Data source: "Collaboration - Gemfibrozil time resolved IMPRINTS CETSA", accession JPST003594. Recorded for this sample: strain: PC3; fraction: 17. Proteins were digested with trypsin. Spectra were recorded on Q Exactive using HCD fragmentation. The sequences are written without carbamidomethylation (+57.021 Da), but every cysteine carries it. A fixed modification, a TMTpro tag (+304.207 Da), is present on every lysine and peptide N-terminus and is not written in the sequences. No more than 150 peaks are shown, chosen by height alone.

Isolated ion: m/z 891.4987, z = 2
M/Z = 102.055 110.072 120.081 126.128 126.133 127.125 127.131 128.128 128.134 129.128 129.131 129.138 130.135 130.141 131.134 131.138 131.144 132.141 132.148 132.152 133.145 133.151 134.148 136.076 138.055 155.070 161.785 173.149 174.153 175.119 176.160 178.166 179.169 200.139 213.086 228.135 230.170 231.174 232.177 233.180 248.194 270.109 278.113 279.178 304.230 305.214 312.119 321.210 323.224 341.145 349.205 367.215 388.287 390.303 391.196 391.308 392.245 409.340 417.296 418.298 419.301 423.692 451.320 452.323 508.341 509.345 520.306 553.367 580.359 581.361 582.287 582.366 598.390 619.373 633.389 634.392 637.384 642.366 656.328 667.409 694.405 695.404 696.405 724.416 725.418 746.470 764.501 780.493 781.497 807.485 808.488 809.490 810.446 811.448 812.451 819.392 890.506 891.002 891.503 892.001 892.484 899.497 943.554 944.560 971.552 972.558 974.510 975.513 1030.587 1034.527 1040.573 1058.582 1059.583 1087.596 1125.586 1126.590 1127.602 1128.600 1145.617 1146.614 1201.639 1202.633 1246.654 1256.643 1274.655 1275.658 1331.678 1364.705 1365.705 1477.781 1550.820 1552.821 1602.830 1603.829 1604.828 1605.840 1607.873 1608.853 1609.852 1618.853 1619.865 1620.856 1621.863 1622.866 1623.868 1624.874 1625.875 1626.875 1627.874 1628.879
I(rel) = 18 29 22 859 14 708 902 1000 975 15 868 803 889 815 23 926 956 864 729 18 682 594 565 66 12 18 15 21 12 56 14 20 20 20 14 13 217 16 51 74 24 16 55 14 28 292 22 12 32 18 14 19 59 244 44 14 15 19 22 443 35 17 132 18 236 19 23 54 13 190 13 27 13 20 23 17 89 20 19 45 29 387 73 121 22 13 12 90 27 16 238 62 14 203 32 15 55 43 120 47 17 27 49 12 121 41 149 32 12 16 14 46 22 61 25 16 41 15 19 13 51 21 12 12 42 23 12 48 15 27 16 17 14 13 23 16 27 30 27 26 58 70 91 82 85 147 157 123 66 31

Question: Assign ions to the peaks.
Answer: 451.320 y1; 508.341 y2; 637.384 y3; 724.416 y4; 811.448 y5; 974.510 y6; 1087.596 y7; 1201.639 y8; 1364.705 y9; 418.298 b1; 581.361 b2; 695.404 b3; 808.488 b4; 971.552 b5; 1058.582 b6; 1145.617 b7; 1274.655 b8; 1331.678 b9; 619.373 y3-H2O; 1040.573 b6-H2O; 1127.602 b7-H2O; 1256.643 b8-H2O; 390.303 a1; 553.367 a2; 667.409 a3; 780.493 a4; 943.554 a5; 1030.587 a6; 891.503 parent++; 200.139 internal NL-CO; 228.135 internal NL; 278.113 internal YN; 391.196 internal YNL; 102.055 immonium E; 136.076 immonium Y; 305.214 intact tag; 126.128 reporter; 126.133 reporter; 127.125 reporter; 127.131 reporter; 128.128 reporter; 128.134 reporter; 129.128 reporter; 129.131 reporter; 129.138 reporter; 130.135 reporter; 130.141 reporter; 131.134 reporter; 131.138 reporter; 131.144 reporter; 132.141 reporter; 132.148 reporter; 132.152 reporter; 133.145 reporter; 133.151 reporter; 134.148 reporter; 391.308 a1 13C; 419.301 b1 13C; 452.323 y1 13C; 509.345 y2 13C; 582.366 b2 13C; 696.405 b3 13C; 725.418 y4 13C; 781.497 a4 13C; 809.490 b4 13C; 812.451 y5 13C; 892.001 parent++ 13C; 944.560 a5 13C; 972.558 b5 13C; 975.513 y6 13C; 1059.583 b6 13C; 1128.600 b7-H2O 13C; 1146.614 b7 13C; 1202.633 y8 13C; 1275.658 b8 13C; 1365.705 y9 13C

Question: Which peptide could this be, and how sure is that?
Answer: LYNLYSSEGK - 99%

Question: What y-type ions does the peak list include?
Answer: y1, y2, y3, y4, y5, y6, y7, y8 and y9.

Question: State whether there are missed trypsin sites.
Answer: None were missed.

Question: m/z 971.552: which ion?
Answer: The annotation at m/z 971.552 is b5, which stands for the first 5 residues (LYNLY), charge 1+.

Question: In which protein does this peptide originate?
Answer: ATP-dependent 6-phosphofructokinase, liver type (PFKL, P17858), residues 639 to 648.